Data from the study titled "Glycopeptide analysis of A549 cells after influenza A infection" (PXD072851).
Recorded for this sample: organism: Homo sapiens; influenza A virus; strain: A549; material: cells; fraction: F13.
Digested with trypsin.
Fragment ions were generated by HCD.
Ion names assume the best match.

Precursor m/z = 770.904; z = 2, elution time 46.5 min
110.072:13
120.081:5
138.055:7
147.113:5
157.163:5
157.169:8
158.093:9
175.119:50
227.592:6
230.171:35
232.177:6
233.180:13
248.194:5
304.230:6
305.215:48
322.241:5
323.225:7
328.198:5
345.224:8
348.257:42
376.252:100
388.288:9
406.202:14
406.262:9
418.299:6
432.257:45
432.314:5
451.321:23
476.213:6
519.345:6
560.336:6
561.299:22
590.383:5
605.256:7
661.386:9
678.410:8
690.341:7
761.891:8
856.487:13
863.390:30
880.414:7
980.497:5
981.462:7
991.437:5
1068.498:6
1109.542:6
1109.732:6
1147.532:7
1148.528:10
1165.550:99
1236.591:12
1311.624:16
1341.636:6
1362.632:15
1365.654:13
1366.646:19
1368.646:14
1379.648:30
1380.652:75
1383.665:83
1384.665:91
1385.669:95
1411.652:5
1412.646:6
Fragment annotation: {"175.12": "y_1 +R", "345.22": "y_3 +GL", "432.26": "y_4 +S", "561.30": "y_5 +E", "690.34": "y_6 +E", "880.41": "y_7 +W[Trp->Kynurenin]", "981.46": "y_8 +T", "1068.50": "y_9 +S", "1165.55": "y_10 +P", "376.25": "b_1 +[TMTpro]-A", "560.34": "b_3 +PS", "661.39": "b_4 +T", "980.50": "b_6 +W[Trp->Kynurenin]E", "1109.54": "b_7 +E", "158.09": "y_1-NH3", "328.20": "y_3-NH3", "863.39": "y_7-NH3", "1147.53": "y_10-H2O", "1148.53": "y_10-NH3", "348.26": "a_1", "761.89": "parent-H2O^2", "476.21": "internal PSTW[Trp->Kynurenin]", "605.26": "internal PSTW[Trp->Kynurenin]E", "305.22": "intact tag"}
Peptide call: [TMTpro]-APSTW[Trp->Kynurenin]EESGLR (fairly high, 90%)
Formula: C60[13C]7H106N16[15N]2O23; Theoretical neutral mass: 1539.7854 Da; Explained intensity: 43%; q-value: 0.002; Protein's organism: Homo sapiens; Observed mass: 1539.793 Da